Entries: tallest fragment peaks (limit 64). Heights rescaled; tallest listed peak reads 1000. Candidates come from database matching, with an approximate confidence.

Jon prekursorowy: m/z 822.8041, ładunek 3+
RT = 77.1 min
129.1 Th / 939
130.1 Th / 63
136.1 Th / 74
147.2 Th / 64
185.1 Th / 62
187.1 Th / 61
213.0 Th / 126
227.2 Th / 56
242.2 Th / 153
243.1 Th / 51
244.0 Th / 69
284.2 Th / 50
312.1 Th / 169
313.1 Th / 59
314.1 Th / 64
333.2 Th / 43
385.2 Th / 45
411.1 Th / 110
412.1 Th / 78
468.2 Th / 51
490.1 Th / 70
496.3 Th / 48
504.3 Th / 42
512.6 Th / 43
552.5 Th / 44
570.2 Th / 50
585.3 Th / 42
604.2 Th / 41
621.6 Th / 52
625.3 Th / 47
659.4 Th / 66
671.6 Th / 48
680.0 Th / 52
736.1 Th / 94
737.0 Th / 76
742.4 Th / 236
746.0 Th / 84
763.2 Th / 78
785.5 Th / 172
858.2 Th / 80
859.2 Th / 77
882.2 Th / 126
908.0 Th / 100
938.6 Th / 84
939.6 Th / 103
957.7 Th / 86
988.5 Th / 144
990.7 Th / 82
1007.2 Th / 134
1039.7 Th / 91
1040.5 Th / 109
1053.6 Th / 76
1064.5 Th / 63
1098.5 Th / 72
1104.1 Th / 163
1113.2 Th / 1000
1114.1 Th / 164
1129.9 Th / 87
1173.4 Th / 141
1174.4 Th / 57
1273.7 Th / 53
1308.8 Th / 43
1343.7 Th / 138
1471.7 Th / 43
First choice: LKPDVVITEKGISDLAQHYLVK [0.99]
Mods: none | Molecular formula: C113H188N28O33 | Calculated mass: 2465.3894 Da | Intensity explained: 53% | Bonds covered: 12 of 21 | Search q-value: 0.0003 | Residues the ladder does not order: I7-E9, G11-I12, S13-L15, A16-Q17, H18-V21
Peak assignments: 129.1 y1-H2O, 136.1 immonium Y, 147.2 y1, 242.2 b2, 504.3 y4-H2O, 659.4 y5, 742.4 y20^3+, 785.5 y21^3+, 858.2 y7, 908.0 y16^2+, 957.7 y17^2+, 1007.2 y18^2+, 1064.5 y19^2+, 1104.1 y20-H2O^2+, 1113.2 y20^2+, 1173.4 y10, 1174.4 y10 isotope, 1343.7 y12, 1471.7 y13

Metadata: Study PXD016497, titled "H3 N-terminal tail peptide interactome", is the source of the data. The sample was obtained from Xenopus laevis. The sample: material: egg extract; extract: biotinylated H3.3 N-terminal tail peptide pull-down, streptavidin beads. Digestion enzyme: trypsin. Fragmentation by HCD; spectra measured on Orbitrap Fusion. Fragments were measured at unit resolution, so match them within 0.5 m/z.